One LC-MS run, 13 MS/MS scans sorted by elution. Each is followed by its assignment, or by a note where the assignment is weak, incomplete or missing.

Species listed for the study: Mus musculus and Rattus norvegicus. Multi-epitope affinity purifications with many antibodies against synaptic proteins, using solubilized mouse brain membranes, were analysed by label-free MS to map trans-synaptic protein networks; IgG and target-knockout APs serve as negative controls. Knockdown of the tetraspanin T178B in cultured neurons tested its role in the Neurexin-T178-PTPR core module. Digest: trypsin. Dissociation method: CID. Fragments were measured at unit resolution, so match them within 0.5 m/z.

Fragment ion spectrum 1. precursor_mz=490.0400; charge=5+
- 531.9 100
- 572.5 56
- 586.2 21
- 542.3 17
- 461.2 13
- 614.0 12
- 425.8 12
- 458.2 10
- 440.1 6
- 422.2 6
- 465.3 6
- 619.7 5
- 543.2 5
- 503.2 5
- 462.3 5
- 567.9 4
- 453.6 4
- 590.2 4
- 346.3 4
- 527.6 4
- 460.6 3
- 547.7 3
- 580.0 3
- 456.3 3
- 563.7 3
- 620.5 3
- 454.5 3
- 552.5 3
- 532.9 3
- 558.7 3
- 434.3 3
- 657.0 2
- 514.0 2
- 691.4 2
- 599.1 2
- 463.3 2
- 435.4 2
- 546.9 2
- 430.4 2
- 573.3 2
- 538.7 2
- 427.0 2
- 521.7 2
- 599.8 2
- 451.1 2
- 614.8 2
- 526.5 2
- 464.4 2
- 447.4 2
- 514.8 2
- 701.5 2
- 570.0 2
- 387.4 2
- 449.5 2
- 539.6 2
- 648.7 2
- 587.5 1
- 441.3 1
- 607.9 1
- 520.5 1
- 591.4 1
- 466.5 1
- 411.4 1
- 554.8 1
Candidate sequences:
1. LKDSNSKPPSNKQDTDTEDAQK: 95%
Protein: Neurabin-1 (Ppp1r9a, H3BJD6)
Species: Mus musculus
Measured neutral mass: 2445.164 Da
Order not shown by the fragments: L1-D16, D19-K22
Peak identities: 461.2: y4; 462.3: y4 M+1; 586.2: b16^3; 590.2: y5; 591.4: y5 M+1; 691.4: y6

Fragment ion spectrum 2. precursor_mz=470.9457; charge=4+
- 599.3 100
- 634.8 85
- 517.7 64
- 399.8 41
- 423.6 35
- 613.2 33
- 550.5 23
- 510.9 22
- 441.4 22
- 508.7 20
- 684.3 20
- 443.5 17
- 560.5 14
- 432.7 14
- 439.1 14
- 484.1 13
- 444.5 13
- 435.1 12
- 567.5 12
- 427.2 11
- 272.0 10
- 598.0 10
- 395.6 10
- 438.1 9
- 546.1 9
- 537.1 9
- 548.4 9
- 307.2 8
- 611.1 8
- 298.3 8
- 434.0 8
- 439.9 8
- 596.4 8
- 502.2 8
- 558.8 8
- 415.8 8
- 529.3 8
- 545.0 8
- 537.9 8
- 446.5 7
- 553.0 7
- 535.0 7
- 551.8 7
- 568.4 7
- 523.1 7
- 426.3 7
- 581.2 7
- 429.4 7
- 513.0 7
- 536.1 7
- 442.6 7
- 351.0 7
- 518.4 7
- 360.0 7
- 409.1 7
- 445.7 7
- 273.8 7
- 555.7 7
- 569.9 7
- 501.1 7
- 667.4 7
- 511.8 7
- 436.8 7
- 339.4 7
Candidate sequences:
1. TC[Carbamidomethyl]THLAEETC[Carbamidomethyl]MDQER: 90%
Protein: Prospero homeobox protein 2 (Prox2, Q8BII1)
Species: Mus musculus
Measured neutral mass: 1879.754 Da
Order not shown by the fragments: T1-L5, E7-R15
Peak identities: 307.2: b5^2; 599.3: y9^2; 613.2: b5; 634.8: y10^2; 684.3: b6

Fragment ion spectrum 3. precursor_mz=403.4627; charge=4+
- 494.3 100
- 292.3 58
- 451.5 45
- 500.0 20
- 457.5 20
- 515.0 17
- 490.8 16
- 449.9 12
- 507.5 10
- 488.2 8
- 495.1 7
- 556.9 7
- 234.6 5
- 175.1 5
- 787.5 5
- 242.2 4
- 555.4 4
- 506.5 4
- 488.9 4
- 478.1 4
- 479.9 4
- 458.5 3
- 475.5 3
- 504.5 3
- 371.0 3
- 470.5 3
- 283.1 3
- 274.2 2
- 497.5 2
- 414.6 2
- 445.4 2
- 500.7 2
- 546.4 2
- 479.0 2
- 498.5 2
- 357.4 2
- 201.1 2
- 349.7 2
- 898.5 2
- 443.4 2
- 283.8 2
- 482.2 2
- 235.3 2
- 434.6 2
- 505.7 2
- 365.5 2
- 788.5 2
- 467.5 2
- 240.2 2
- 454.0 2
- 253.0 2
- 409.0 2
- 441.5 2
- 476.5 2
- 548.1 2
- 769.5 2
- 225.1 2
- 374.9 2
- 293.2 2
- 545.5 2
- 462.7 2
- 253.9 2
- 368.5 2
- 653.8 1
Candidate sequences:
1. IQEKVDSIDDRHR: 99%
Measured neutral mass: 1609.822 Da
Order not shown by the fragments: S7-I8, R11-H12
Peak identities: 175.1: y1; 234.6: y3^2; 242.2: b2; 292.3: y4^2; 349.7: y5^2; 357.4: b6^2; 371.0: b3; 449.9: y7^2; 457.5: b8^2 or y11^3; 500.0: y12^3; 507.5: y8^2; 515.0: b9^2; 556.9: y9^2; 898.5: y7

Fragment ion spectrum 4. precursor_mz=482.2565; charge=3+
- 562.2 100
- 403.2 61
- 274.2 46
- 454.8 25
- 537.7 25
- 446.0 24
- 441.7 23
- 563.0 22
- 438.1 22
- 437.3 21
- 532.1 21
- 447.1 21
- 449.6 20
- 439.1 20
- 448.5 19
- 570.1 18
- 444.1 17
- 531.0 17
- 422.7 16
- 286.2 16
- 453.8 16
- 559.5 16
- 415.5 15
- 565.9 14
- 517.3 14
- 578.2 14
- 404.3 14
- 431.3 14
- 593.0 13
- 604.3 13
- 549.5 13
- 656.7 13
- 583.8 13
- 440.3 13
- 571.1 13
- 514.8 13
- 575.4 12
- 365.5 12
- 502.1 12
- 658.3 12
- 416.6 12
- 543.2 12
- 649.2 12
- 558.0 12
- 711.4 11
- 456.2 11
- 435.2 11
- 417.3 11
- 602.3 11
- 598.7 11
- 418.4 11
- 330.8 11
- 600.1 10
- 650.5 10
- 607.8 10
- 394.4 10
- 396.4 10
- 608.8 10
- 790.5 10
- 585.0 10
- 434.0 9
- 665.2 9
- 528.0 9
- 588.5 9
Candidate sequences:
1. QPSLSGSPSRVSSR: 90%
Protein: Trafficking regulator of GLUT4 1 (Trarg1, Q8C838)
Species: Mus musculus
Measured neutral mass: 1443.748 Da
Order not shown by the fragments: Q1-S9, R10-R14
Peak identities: 604.3: y5

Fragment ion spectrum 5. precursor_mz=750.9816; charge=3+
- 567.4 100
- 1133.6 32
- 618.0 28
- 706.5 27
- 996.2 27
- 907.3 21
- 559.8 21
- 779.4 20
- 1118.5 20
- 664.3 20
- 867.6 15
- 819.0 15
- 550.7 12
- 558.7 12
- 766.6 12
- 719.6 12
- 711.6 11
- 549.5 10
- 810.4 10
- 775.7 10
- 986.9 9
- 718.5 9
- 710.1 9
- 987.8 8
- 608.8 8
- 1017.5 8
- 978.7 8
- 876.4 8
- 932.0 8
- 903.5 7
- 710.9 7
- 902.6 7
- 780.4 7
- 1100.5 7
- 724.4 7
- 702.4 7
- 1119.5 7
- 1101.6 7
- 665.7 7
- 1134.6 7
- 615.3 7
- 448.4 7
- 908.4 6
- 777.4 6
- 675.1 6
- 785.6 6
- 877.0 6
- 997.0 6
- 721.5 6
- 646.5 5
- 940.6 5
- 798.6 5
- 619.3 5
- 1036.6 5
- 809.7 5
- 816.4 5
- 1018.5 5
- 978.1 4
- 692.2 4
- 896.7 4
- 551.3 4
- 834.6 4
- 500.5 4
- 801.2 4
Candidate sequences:
1. LEEQDSGGSNTPEQDDTSEGR: 99%
Measured neutral mass: 2249.923 Da
Order not shown by the fragments: L1-E3, S18-R21
Peak identities: 448.4: y4; 549.5: y5; 559.8: b11^2; 567.4: y10^2; 608.8: b12^2 or y11-18^2; 615.3: b5; 618.0: y11^2; 664.3: y6; 675.1: y12^2; 702.4: b6; 718.5: y13^2; 766.6: y15-18^2; 775.7: y15^2; 779.4: y7; 780.4: y7 M+1; 816.4: b8; 819.0: y16^2; 867.6: y17-18^2; 876.4: y17^2; 903.5: b9; 907.3: y8; 908.4: y8 M+1; 940.6: y18^2; 1017.5: b10; 1036.6: y9; 1118.5: b11; 1119.5: b11 M+1; 1133.6: y10; 1134.6: y10 M+1

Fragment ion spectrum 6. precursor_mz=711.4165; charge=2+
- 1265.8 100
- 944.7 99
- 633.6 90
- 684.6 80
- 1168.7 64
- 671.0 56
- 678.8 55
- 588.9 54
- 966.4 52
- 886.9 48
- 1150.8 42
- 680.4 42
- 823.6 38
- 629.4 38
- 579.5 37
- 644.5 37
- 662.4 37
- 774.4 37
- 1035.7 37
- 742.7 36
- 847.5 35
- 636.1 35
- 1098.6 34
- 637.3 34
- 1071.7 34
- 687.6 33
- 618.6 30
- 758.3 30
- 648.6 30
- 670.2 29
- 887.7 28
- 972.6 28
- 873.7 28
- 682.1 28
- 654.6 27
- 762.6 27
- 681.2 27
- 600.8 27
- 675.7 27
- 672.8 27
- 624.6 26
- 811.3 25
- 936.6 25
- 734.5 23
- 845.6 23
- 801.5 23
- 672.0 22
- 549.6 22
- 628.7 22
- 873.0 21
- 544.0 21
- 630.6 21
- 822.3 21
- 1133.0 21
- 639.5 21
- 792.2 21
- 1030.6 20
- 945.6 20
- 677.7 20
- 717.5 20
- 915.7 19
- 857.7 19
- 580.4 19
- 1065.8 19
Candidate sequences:
1. RPPVVVNLSTSPR: 99%
Measured neutral mass: 1420.818 Da
Order not shown by the fragments: L8-S11, P12-R13
Peak identities: 624.6: b12^2 or y12-18^2; 633.6: y12^2; 648.6: b6; 734.5: a7; 762.6: b7; 774.4: y7; 857.7: b8-18; 873.7: y8; 944.7: b9-18; 945.6: b9-18 M+1; 972.6: y9; 1071.7: y10; 1150.8: b11; 1168.7: y11; 1265.8: y12

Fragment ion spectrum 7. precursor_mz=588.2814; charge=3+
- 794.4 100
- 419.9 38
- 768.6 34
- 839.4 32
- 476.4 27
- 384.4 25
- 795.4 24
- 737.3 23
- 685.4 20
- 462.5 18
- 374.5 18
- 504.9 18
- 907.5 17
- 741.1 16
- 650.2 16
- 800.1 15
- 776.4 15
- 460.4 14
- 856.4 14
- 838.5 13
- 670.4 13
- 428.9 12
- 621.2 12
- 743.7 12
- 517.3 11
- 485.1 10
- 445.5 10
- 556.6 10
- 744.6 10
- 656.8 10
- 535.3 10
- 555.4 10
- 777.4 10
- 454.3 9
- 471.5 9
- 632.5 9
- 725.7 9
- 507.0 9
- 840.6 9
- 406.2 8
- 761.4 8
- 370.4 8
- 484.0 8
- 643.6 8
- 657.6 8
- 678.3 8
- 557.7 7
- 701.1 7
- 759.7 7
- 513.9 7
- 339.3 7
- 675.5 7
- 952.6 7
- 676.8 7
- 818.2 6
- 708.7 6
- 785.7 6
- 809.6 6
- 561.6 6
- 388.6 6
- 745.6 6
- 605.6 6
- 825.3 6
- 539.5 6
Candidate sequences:
1. QVLHFC[Carbamidomethyl]ALGSDEMQK: 99%
Measured neutral mass: 1761.822 Da
Order not shown by the fragments: L3-H4, F5-A7, M13-K15
Peak identities: 388.6: y7-18^2; 406.2: y3; 419.9: b7-18^2; 428.9: b7^2; 454.3: y8^2; 476.4: b8-18^2; 504.9: b9-18^2; 513.9: b9^2; 517.3: y4-18; 535.3: y4; 643.6: y11^2; 650.2: y5; 670.4: b12-18^2; 737.3: y6; 768.6: y13^2; 794.4: y7; 795.4: y7 M+1; 818.2: y14^2; 856.4: b7; 907.5: y8

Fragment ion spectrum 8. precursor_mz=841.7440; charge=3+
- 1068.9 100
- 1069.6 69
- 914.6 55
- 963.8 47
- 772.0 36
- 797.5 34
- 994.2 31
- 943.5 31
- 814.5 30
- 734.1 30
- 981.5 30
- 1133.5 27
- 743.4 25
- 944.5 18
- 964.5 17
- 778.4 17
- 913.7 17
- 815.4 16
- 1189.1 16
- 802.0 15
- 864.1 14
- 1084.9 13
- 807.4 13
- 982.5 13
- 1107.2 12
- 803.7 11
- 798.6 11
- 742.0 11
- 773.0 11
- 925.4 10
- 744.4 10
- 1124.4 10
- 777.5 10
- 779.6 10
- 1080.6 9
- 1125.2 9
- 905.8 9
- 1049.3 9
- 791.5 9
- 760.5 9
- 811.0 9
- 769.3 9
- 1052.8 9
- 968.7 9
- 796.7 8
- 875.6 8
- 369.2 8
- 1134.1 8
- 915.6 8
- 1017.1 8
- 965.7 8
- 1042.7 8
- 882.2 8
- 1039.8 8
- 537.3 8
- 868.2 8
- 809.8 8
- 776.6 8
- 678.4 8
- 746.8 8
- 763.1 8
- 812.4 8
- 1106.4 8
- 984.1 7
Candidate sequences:
1. LPTPQPYPSPQDC[Carbamidomethyl]VEATVC[Carbamidomethyl]HVK: 90%
Measured neutral mass: 2522.210 Da
Order not shown by the fragments: L1-T3, P4-Q5, P6-Y7, P8-S9, P10-C13, T17-V21
Peak identities: 537.3: b5; 743.4: y6; 744.4: y6 M+1; 763.1: y13-18^2; 772.0: y13^2; 797.5: b7; 798.6: b7 M+1; 814.5: y7; 864.1: y15^2; 943.5: y8; 944.5: y8 M+1; 964.5: b9-17; 965.7: b9-17 M+1; 981.5: b9; 982.5: b9 M+1; 994.2: y17^2; 1042.7: y9; 1106.4: y19^2; 1189.1: b21^2

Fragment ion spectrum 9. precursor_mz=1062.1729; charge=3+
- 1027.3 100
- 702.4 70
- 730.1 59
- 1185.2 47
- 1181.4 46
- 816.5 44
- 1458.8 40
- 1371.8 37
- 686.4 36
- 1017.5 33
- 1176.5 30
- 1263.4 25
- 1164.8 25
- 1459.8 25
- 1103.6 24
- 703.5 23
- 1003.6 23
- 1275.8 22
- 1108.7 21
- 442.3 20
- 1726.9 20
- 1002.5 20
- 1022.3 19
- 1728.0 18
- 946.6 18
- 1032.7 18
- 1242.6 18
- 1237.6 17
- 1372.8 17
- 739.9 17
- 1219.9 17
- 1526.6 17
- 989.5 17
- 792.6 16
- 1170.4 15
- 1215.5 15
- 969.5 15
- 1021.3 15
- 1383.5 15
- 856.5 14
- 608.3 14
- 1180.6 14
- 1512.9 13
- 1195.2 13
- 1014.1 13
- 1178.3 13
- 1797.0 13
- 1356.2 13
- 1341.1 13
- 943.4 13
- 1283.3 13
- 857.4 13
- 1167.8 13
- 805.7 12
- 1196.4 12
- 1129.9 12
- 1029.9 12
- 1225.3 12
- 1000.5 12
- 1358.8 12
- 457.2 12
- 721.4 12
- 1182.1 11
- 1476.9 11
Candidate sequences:
1. TPSQQSNILDNGQEDVSPSGQWNPYPLGR: 90%
Measured neutral mass: 3183.497 Da
Order not shown by the fragments: T1-I8, D10-E14, D15-V16, P18-Q21, P24-Y25, P26-R29
Peak identities: 442.3: y4; 686.4: y12^2; 702.4: y6; 703.5: y6 M+1; 730.1: y13^2; 816.5: y7; 856.5: b8; 969.5: b9; 1002.5: y8; 1108.7: y20^2; 1180.6: b11-18; 1185.2: b22^2; 1237.6: b12-18; 1371.8: y12; 1372.8: y12 M+1; 1458.8: y13; 1459.8: y13 M+1; 1512.9: b14; 1726.9: b16; 1728.0: b16 M+1

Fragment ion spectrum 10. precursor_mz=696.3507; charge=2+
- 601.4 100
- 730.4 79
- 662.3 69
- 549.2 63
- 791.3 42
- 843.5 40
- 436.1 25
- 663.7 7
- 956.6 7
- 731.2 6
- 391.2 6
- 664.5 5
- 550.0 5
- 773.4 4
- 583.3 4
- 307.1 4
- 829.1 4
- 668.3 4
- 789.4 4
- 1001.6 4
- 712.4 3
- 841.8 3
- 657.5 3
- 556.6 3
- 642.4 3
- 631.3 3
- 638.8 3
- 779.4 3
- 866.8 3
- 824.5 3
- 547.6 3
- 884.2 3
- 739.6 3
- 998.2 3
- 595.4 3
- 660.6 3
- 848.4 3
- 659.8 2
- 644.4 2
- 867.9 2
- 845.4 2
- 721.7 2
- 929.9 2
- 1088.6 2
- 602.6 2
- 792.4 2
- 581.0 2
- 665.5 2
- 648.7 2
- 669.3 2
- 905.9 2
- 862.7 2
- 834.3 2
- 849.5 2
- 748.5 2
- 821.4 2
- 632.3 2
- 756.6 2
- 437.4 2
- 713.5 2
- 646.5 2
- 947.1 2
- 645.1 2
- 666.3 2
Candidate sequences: no peptide assigned
Measured neutral mass: 1390.687 Da

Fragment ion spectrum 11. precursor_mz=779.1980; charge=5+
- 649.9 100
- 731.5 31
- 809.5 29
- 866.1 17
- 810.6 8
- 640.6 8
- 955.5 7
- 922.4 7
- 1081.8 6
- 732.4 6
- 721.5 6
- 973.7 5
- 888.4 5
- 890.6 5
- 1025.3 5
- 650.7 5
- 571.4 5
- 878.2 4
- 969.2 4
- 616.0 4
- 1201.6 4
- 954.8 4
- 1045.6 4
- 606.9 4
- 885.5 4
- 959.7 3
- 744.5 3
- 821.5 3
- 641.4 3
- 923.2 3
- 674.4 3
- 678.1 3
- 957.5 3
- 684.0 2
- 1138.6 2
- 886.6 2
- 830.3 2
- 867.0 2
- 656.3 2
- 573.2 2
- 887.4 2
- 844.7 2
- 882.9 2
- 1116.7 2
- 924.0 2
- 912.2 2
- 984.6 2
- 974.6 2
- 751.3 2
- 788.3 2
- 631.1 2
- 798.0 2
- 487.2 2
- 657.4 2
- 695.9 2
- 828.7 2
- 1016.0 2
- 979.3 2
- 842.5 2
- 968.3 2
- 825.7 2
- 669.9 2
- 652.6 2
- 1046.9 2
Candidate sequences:
1. EAYGKPVDIWAC[Carbamidomethyl]GVILYILLVGYPPFWDEDQHK: 90%
Measured neutral mass: 3890.954 Da
Order not shown by the fragments: E1-L19, V21-G22, P25-F26, W27-D28, E29-K33
Peak identities: 649.9: y10^2; 656.3: y5; 731.5: y11^2; 809.5: y13^2; 866.1: y14^2; 955.5: b9-18; 957.5: y7; 1201.6: y9

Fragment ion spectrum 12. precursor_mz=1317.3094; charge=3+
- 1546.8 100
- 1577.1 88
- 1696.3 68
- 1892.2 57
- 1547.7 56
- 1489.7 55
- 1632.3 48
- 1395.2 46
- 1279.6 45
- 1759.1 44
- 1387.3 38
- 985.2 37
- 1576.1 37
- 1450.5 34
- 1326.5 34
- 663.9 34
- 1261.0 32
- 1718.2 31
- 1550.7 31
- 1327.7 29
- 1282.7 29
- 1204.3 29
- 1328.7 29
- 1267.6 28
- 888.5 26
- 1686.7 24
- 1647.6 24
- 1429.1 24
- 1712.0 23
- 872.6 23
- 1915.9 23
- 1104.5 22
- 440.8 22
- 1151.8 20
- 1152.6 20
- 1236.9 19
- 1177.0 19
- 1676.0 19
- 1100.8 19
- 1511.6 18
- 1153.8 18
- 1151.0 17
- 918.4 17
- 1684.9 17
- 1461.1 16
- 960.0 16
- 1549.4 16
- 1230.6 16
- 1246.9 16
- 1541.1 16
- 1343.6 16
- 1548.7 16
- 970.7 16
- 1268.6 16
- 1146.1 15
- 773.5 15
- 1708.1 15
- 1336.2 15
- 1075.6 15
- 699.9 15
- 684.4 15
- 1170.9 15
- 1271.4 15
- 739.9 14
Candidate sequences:
1. DPYGKPVDMWAC[Carbamidomethyl]GVILYILLVGYPPFWDEDQHR: 90%
Measured neutral mass: 3948.906 Da
Order not shown by the fragments: D1-P2, Y3-D8, M9-L19, L20-V21, P24-F26, W27-D28, E29-R33
Peak identities: 663.9: y10^2; 684.4: y5; 872.6: b8; 985.2: y7; 1246.9: y31^3; 1326.5: y10; 1327.7: y10 M+1; 1489.7: y11; 1546.8: y12; 1547.7: y12 M+1; 1759.1: y14

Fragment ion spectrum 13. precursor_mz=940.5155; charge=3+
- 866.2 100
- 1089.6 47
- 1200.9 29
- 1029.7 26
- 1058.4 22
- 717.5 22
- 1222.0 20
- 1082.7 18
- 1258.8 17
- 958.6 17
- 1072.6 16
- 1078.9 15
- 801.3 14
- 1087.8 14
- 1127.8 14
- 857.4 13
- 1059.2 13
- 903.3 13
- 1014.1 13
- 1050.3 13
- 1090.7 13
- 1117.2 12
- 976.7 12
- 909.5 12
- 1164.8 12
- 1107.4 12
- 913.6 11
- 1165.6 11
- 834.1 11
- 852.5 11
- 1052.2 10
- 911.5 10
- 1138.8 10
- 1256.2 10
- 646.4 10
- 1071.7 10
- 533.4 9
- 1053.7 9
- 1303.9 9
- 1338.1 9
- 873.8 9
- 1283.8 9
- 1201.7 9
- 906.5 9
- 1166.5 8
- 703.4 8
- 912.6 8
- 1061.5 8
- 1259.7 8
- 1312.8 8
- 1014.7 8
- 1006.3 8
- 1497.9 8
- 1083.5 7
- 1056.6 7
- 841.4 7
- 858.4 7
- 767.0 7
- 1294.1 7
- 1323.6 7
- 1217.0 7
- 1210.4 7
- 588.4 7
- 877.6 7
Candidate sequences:
1. NVNFLTSTVIPEFVTQVNVALDALSK: 90%
Protein: Catenin alpha-3 (Ctnna3, Q65CL1)
Species: Mus musculus
Measured neutral mass: 2818.525 Da
Order not shown by the fragments: N1-V2, N3-L5, T6-T8, P11-V14, T15-Q16, V17-V19, D22-L24, S25-K26
Peak identities: 533.4: y5; 588.4: b5; 646.4: y6; 717.5: y7; 866.2: y16^2; 877.6: b8; 913.6: y9-17 or y17-18^2; 958.6: b9-18; 976.7: b9; 1029.7: y10; 1052.2: b19^2; 1071.7: b10-18; 1072.6: b10-17; 1078.9: b20-18^2; 1087.8: b20^2; 1089.6: b10; 1090.7: b10 M+1; 1258.8: y12; 1259.7: y12 M+1; 1294.1: b24^2; 1303.9: y24^2